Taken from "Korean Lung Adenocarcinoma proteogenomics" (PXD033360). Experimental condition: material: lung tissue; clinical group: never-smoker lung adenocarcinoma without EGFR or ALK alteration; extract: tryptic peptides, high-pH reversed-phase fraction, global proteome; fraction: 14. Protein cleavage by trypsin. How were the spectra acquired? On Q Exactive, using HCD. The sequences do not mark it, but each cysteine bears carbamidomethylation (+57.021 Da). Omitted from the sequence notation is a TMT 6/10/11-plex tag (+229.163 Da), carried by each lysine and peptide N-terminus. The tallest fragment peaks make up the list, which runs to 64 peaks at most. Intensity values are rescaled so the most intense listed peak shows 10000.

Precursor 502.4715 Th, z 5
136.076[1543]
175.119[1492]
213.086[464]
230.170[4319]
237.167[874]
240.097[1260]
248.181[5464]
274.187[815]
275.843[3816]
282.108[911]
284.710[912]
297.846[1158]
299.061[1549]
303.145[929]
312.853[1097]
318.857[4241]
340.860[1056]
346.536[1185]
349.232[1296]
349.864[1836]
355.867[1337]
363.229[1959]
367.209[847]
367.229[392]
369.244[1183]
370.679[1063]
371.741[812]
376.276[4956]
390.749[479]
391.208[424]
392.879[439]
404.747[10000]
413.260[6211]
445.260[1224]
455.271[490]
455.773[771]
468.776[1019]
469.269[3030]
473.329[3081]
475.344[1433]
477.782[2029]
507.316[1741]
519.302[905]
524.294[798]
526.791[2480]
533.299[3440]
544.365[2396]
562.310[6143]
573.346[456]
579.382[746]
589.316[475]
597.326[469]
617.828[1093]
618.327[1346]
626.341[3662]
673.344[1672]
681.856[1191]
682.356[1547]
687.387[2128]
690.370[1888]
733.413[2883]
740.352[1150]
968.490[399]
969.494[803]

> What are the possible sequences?
RPLEM(ox)EQQQAYRPEMK 0.90

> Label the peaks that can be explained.
y1: 376.28
y2: 507.32
y4: 733.41
y4++: 367.21
y5++: 445.26
y6++: 526.79
y7++: 562.31
y8++: 626.34
y9++: 690.37
b4++: 363.23
y8-NH3++: 617.83
y9-NH3++: 681.86
b3-NH3: 579.38
internal-AYR: 391.21
Y immonium: 136.08
tag ion: 230.17
y8-NH3++ iso1: 618.33
y9-NH3++ iso1: 682.36

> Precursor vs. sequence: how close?
+7.2 ppm, based on a calculated m/z of 502.4679.

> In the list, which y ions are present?
y1, y2, y4, y5, y6, y7, y8 and y9.

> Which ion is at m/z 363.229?
The identity of the m/z 363.229 peak is b4++: the first 4 residues (RPLE), charge 2+.

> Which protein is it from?
Heterogeneous nuclear ribonucleoprotein U-like protein 1 (HNRNPUL1, Q9BUJ2), residues 127 to 142.